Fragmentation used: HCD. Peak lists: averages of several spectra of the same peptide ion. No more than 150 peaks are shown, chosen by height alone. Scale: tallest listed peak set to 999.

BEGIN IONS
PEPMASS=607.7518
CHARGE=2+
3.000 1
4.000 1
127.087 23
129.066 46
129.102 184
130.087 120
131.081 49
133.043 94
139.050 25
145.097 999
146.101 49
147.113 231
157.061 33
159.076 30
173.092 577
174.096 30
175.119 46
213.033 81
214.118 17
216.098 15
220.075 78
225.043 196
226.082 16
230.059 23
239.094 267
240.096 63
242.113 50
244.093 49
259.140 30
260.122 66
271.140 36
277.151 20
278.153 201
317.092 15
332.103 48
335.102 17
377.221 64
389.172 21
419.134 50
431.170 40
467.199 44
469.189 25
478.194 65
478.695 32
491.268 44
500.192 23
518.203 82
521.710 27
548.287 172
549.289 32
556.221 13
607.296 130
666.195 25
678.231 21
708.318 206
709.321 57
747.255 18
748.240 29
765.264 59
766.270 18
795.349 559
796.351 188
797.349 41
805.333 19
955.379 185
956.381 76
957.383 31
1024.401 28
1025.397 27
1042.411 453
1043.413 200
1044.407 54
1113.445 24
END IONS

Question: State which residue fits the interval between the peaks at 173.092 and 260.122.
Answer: The difference is 87.030, which corresponds to serine (S), residue mass 87.032.

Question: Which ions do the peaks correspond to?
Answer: y1+ +K at 147.113; y2+ +M at 278.153; y3+ +V at 377.221; y4+ +N at 491.268; y5+ +G at 548.287; y6+ +C[Carbamidomethyl] at 708.318; y7+ +S at 795.349; y8+ +C[Carbamidomethyl] at 955.379; y8++ at 478.194; y9+ +S at 1042.411; y9++ at 521.710; y10+ +A at 1113.445; b2+ +TA at 173.092; b3+ +S at 260.122; y1-H2O+ at 129.102; y1-NH3+ at 130.087; y7-H2O++ at 389.172; y8-H2O++ at 469.189; y9-H2O+ at 1024.401; b3-H2O+ at 242.113; a2+ at 145.097; AS-CO internal at 131.081; AS internal at 159.076; NV internal at 214.118; GNV internal at 271.140; SC[Carbamidomethyl]S-H2O internal at 317.092; C[Carbamidomethyl]GN internal at 332.103; SC[Carbamidomethyl]S internal at 335.102; SC[Carbamidomethyl]GN internal at 419.134; C[Carbamidomethyl]GNV internal at 431.170; C(cam) immonium at 133.043; a2+ 13C at 146.101; b2+ 13C at 174.096; y8++ 13C at 478.695; y5+ 13C at 549.289; y6+ 13C at 709.321; y7+ 13C at 796.351; y7+ 13C2 at 797.349; y8+ 13C at 956.381; y8+ 13C2 at 957.383; y9-H2O+ 13C at 1025.397; y9+ 13C at 1043.413; y9+ 13C2 at 1044.407

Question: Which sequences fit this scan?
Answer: TASC[Carbamidomethyl]SC[Carbamidomethyl]GNVMK - 99%

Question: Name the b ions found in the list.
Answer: b2 and b3.

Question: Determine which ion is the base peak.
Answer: It is a2+ at m/z 145.097: the first 2 residues (TA), charge 1+, minus CO.